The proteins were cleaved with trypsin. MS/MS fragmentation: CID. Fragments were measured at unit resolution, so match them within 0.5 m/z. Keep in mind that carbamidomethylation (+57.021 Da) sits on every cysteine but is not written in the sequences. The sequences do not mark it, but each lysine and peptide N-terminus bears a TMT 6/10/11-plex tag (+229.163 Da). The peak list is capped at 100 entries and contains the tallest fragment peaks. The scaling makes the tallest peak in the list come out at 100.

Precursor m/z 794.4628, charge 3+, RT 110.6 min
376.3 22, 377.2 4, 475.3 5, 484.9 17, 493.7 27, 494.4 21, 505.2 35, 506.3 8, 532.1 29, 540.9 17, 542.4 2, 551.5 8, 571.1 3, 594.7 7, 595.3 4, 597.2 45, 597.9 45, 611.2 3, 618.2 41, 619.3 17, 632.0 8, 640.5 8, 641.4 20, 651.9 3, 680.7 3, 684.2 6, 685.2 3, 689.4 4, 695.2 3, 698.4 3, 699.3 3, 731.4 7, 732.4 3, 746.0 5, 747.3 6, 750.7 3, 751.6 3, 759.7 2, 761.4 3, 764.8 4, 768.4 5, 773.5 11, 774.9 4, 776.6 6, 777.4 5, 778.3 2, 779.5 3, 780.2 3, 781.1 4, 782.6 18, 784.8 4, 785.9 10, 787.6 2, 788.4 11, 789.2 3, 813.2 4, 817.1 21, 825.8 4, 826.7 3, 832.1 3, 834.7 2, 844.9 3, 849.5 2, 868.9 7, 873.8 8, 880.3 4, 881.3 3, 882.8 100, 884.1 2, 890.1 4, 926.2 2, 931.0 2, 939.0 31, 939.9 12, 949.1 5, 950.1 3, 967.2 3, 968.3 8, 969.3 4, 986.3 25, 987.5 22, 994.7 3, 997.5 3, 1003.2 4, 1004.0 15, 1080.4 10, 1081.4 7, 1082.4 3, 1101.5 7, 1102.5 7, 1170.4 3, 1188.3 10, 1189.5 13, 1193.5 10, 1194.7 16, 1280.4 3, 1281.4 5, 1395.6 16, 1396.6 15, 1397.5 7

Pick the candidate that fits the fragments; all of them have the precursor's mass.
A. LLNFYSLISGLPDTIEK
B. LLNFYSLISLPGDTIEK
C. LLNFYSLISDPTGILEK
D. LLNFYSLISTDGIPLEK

(C)

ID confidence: 0.99
Marked peaks: 882.8 [b14++], 597.2 [b8++], 618.2 [y3], 505.2 [y2], 939.0 [b15++], 493.7 [y7++], 986.3 [y7], 376.3 [y1], 641.4 [b9++], 540.9 [b7++], 619.3 [y3 isotope], 1395.6 [b10], 1396.6 [b10 isotope], 1004.0 [b16++], 788.4 [y5], 1080.4 [b7], 1193.5 [b8], 1188.3 [y9], 551.5 [y8++], 632.0 [b9-H2O++], 506.3 [y2 isotope], 1081.4 [b7 isotope], 1101.5 [y8], 731.4 [y4], 594.7 [y9++], 880.3 [b5], 377.2 [y1 isotope], 789.2 [y5 isotope], 732.4 [y4 isotope], 881.3 [b5 isotope]